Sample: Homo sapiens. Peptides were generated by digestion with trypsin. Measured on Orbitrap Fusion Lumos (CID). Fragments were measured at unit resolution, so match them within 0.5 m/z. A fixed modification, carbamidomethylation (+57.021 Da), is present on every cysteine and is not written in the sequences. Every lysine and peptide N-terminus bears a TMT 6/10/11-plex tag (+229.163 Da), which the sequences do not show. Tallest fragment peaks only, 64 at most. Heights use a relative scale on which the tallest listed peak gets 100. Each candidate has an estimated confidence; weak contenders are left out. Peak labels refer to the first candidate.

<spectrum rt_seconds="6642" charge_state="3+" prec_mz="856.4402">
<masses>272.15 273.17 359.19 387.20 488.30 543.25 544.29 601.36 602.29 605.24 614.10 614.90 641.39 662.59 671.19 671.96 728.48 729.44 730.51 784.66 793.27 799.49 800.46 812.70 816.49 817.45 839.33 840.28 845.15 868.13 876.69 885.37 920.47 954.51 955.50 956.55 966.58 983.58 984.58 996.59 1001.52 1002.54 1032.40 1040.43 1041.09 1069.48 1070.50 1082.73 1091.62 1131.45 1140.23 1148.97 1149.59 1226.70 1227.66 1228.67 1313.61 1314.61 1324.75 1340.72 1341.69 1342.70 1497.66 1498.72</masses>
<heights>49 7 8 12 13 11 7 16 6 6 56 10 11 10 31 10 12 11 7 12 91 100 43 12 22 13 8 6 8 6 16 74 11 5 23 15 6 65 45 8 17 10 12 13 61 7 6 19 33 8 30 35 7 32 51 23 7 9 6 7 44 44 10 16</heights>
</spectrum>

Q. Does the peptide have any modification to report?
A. Nope.

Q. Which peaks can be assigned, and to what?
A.
- 272.15: y2+
- 387.20: y3+
- 488.30: y4+
- 601.36: y5+
- 729.44: y6+
- 816.49: y7+
- 1001.52: y9+
- 1226.70: y11+
- 614.10: y11++
- 1340.72: y12+
- 793.27: y14++
- 885.37: y16++
- 641.39: b4+
- 728.48: b5+
- 799.49: b6+
- 983.58: b8+
- 1227.66: b10+
- 1341.69: b11+
- 812.70: b14++
- 876.69: b15++
- 1040.43: b18++
- 1148.97: b20++
- 966.58: b8-NH3+
- 1324.75: b11-NH3+
- 662.59: b11-H2O++ or y12-NH3++
- 671.19: y12++ or b11++
- 602.29: y5+ 13C
- 730.51: y6+ 13C
- 800.46: b6+ 13C
- 817.45: y7+ 13C
- 984.58: b8+ 13C
- 1002.54: y9+ 13C
- 1228.67: b10+ 13C
- 1342.70: b11+ 13C

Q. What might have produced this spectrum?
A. PSLNSAPSPFNPQGQSQITDPR (99%)

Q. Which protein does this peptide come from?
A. Runt-related transcription factor 2 (RUNX2, Q13950), residues 268 to 289.

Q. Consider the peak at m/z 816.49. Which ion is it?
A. The signal at m/z 816.49 is annotated y7+: the last 7 residues (SQITDPR), charge 1+.